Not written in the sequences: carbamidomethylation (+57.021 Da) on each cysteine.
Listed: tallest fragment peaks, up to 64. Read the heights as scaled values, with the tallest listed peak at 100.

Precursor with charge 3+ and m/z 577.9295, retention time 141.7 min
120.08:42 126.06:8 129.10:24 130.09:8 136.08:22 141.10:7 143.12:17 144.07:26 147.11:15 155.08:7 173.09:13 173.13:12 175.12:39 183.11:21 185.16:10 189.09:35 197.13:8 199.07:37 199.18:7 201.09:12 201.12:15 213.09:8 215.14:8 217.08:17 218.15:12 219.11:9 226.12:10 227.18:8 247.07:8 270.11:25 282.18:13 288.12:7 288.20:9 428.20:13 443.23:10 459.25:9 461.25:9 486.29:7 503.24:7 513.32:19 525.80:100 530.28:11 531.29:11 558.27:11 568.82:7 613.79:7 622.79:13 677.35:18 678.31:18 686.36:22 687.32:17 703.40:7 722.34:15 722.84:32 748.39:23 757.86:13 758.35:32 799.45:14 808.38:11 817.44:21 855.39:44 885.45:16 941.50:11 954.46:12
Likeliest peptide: DTAAQ(deam)ETEHAFAHFR
Posterior probability: 98%
Other possibilities: none
Mods: deamidation on Q5; Error: +1.0 ppm; Matched intensity: 39%; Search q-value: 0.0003; Observed mass: 1730.767 Da
Annotation: immonium F 120.08 | y1+ 175.12 | a2+ 189.09 | b2-H2O+ 199.07 | b2+ 217.08 | b3-H2O+ 270.11 | b3+ 288.12 | y7++ 443.23 | y3+ 459.25 | int(FAHF) 503.24 | y4+ 530.28 | y9++ 558.27 | y10-H2O++ 613.79 | y10++ 622.79 | y5+ 677.35 | y11-H2O++ 678.31 | y11++ 687.32 | y12++ 722.84 | y6+ 748.39 | y13++ 758.35 | y7+ 885.45

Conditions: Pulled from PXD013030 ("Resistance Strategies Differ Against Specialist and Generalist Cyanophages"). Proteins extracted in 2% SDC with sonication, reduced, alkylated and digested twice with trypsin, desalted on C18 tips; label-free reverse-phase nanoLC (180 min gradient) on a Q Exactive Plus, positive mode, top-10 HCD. The protease here was trypsin. Peptides were fragmented with HCD.